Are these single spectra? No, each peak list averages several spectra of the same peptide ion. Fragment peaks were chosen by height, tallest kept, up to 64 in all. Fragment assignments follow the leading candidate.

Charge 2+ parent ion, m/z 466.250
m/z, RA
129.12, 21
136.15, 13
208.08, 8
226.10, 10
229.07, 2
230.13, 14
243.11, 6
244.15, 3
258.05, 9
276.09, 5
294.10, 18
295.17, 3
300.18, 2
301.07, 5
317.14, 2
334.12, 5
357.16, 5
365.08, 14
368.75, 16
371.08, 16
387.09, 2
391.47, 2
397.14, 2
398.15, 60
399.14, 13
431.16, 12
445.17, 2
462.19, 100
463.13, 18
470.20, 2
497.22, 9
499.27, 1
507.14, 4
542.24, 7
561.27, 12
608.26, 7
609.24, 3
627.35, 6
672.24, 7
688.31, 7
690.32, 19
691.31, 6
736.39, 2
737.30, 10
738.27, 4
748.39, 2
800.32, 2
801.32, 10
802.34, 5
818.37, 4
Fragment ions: {"y1-H2O": 129.12, "y2-H2O": 276.09, "y2": 294.10, "y3": 365.08, "b3": 371.08, "y4-NH3": 445.17, "y4": 462.19, "y4 M+1": 463.13, "b4": 470.20, "y5": 561.27, "y6-H2O": 672.24, "y6": 690.32, "y6 M+1": 691.31, "y7-H2O": 800.32, "y7-NH3": 801.32, "y7-NH3 M+1": 802.34, "y7": 818.37}
Hits:
#1 IQEVPAM(+15.99)K [99%]
Modified residues: oxidation on M7 | Explained intensity: 50% | Stretches of unproven order: M7-K8

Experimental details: The sample was obtained from Zea mays. Fragmentation was done with HCD. Fragments were measured at unit resolution, so match them within 0.5 m/z.